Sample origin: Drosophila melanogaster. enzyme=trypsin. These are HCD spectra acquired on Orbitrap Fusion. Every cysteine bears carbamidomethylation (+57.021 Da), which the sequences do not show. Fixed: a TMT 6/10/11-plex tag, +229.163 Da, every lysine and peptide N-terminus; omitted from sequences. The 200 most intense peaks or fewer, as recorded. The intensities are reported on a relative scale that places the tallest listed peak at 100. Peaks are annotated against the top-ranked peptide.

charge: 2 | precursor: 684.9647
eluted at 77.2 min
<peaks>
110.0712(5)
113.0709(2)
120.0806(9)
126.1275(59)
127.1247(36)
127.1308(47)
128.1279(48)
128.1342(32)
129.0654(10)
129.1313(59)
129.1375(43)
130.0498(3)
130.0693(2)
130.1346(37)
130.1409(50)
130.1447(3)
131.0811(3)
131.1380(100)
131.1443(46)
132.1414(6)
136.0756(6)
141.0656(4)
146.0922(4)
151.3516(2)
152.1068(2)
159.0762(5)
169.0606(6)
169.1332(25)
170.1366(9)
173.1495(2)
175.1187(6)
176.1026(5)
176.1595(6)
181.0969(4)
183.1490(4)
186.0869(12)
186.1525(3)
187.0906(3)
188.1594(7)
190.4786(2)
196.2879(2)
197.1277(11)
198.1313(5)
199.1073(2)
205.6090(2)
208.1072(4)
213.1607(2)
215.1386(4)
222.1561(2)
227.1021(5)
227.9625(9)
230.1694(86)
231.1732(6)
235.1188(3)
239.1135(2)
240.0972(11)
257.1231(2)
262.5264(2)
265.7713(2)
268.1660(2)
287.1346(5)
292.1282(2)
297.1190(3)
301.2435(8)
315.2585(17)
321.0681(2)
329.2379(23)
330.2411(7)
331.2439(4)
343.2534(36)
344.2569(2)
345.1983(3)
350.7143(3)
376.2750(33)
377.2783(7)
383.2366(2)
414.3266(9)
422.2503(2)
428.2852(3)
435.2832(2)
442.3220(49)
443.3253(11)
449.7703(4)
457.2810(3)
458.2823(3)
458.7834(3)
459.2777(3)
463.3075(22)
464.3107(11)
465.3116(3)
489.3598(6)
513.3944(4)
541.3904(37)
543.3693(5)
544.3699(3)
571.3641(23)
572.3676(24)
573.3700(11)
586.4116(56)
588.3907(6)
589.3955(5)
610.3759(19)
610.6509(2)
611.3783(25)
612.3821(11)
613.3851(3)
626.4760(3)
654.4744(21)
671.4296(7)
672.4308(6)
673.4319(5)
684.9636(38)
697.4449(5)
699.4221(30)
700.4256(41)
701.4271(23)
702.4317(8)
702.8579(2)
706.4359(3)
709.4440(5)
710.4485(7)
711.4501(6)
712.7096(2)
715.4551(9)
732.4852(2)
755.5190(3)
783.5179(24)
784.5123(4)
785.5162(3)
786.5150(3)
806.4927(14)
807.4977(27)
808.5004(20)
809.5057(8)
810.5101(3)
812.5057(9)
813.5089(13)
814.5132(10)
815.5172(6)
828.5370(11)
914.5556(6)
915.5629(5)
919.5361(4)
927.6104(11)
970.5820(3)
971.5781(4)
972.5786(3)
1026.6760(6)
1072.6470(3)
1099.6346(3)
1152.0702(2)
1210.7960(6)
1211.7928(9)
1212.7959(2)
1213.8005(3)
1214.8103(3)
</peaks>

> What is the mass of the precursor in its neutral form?
The value is 1367.915 Da, the product of (m/z − 1.00728) and 2.

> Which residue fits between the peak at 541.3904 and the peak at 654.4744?
A gap of 113.0840 fits leucine or isoleucine (L/I), residue mass 113.0841.

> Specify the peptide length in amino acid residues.
Length: 8 residues.

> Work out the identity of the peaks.
126.1275 tag reporter, 127.1247 tag reporter, 127.1308 tag reporter, 128.1279 tag reporter, 128.1342 tag reporter, 129.1313 tag reporter, 129.1375 tag reporter, 130.1346 tag reporter, 130.1409 tag reporter, 130.1447 tag reporter, 131.1380 tag reporter, 131.1443 tag reporter, 132.1414 tag reporter 13C, 230.1694 intact tag, 231.1732 intact tag 13C, 315.2585 a1, 343.2534 b1, 344.2569 b1 13C, 376.2750 y1, 377.2783 y1 13C, 414.3266 a2, 442.3220 b2, 443.3253 b2 13C, 489.3598 y2, 513.3944 a3, 541.3904 b3, 586.4116 y3, 626.4760 a4, 654.4744 b4, 684.9636 parent^2+, 697.4449 y4-H2O, 715.4551 y4, 755.5190 a5, 783.5179 b5, 828.5370 y5, 927.6104 y6, 1026.6760 y7

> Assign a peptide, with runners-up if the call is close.
LVVLEPLK (confidence 99%)

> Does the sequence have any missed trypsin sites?
None were missed.

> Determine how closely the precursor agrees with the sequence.
Theory gives m/z 684.9652; the error is then -0.7 ppm.

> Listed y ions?
y1, y2, y3, y4, y5, y6 and y7.